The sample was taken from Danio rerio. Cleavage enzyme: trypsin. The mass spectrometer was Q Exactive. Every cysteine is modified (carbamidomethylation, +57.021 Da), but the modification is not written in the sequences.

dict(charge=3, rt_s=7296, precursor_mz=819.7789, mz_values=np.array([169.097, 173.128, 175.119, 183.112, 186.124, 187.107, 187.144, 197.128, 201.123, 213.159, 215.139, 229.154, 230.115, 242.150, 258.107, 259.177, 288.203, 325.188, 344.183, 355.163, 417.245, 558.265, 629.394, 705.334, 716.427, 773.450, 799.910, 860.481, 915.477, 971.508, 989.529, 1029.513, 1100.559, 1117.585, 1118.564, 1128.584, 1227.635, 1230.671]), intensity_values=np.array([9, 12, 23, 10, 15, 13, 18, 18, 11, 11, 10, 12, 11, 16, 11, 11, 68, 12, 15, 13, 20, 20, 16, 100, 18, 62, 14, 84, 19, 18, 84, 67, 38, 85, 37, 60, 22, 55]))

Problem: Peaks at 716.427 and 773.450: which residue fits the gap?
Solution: They sit 57.023 apart, and that matches glycine (G) (residue mass 57.021).

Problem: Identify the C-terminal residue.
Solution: Arginine, i.e. R.

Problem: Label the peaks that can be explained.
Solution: 169.097: b2-H2O, 173.128: int SL-CO, 175.119: y1, 183.112: int SL-H2O, 187.107: b2, 201.123: int SL, 213.159: int VI, 230.115: int QE-CO, 242.150: int IQ, 258.107: int QE, 288.203: y2, 325.188: int PIN, 417.245: y3, 558.265: b5, 629.394: y5, 705.334: b6, 716.427: y6, 773.450: y7, 860.481: y8, 915.477: b8, 971.508: b18++, 989.529: y9, 1029.513: b9, 1100.559: y10-NH3, 1117.585: y10, 1128.584: b10, 1227.635: b11, 1230.671: y11

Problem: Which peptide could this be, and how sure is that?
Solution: SVYAHFPINVVIQESGSLVEIR
Chance of being right: 99%

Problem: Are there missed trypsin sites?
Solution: There are none.

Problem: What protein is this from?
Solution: Large ribosomal subunit protein uL6 (rpl9, Q6DRM3), residues 94 to 115.

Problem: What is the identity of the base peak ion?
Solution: The peak at m/z 705.334 is b6: the first 6 residues (SVYAHF), charge 1+.